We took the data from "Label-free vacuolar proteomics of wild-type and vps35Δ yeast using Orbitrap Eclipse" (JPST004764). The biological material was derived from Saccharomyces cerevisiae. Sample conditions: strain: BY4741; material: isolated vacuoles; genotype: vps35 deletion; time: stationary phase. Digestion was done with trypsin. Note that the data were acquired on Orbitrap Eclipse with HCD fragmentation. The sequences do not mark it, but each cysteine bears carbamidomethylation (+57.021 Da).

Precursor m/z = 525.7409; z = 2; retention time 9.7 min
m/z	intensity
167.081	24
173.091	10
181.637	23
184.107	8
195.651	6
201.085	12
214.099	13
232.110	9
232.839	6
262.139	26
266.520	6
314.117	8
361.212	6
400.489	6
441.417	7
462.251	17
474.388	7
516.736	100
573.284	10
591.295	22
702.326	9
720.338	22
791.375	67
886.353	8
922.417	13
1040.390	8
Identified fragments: internal AE-28 = 173.091; internal AE = 201.085; a_2 = 232.110; y_2 = 262.139; b_3-17 = 314.117; y_3 = 361.212; y_4 = 462.251; p-18^2+ = 516.736; y_5-18 = 573.284; y_5 = 591.295; y_6-18 = 702.326; y_6 = 720.338; y_7 = 791.375; b_8-18 = 886.353; y_8 = 922.417
First choice: QMAEETVDK
Probability correct: 99%
Chemical formula: C42H71N11O18S | Bonds covered: 7 of 8 | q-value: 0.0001 | Taxon: Saccharomyces cerevisiae | Observed mass: 1049.467 Da